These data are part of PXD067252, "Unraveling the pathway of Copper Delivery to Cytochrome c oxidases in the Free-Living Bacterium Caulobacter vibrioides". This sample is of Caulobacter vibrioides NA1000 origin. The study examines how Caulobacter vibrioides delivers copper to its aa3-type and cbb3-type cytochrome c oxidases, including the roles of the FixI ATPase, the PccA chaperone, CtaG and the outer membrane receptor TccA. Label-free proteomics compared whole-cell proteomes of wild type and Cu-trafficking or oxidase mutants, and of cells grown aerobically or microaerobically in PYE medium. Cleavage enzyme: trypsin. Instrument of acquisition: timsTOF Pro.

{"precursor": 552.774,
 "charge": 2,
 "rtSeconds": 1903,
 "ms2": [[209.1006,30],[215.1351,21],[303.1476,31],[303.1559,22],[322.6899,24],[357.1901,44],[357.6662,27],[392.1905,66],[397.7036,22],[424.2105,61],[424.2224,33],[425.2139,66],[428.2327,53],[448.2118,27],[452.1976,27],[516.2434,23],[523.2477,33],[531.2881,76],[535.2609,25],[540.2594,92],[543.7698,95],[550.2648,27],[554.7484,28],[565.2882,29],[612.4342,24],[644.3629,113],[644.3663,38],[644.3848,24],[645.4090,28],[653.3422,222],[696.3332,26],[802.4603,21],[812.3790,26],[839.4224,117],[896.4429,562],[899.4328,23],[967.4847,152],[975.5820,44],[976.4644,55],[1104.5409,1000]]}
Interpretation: HAGWLMAYR (99%)
Modifications: none; Monoisotopic mass: 1103.5335 Da; Share of listed intensity explained: 70%; Cleavages seen: 6 of 8; Protein's organism: Caulobacter vibrioides; Precursor neutral mass: 1103.533 Da; Order not fixed by the main ion series: A7-R9
Peak labels:
1104.5409	parent
896.4429	y7
653.3422	y5
967.4847	y8
839.4224	y6
543.7698	parent-H2O^2+
540.2594	y4
392.1905	y3-NH3
357.1901	int GWL
209.1006	b2
565.2882	b5
696.3332	b6